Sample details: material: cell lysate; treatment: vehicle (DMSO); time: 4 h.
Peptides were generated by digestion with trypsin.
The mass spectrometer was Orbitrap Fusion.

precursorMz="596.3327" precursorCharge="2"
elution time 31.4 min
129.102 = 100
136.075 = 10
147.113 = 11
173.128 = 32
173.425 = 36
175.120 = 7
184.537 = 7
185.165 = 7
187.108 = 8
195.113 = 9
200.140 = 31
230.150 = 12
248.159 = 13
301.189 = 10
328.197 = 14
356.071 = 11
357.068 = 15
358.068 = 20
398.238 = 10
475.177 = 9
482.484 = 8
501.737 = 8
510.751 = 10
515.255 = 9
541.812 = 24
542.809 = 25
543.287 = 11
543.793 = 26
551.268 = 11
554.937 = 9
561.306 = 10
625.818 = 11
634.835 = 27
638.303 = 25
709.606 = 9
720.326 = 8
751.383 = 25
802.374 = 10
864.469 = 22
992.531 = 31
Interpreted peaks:
mz,ion
129.102,y1-H2O
200.140,b2
992.531,y9
638.303,y6
751.383,y7
864.469,y8
328.197,b3
248.159,y2
230.150,y2-H2O
551.268,y5
147.113,y1
Rank 1: AKQLISSSETK
Estimated confidence: 0.99
Chemical formula: C50H90N14O19
Calculated monoisotopic mass: 1190.6507 Da
Cleavages seen: 7 of 10
Neutral mass: 1190.651 Da
Stretches of unproven order: A1-K2, S7-E9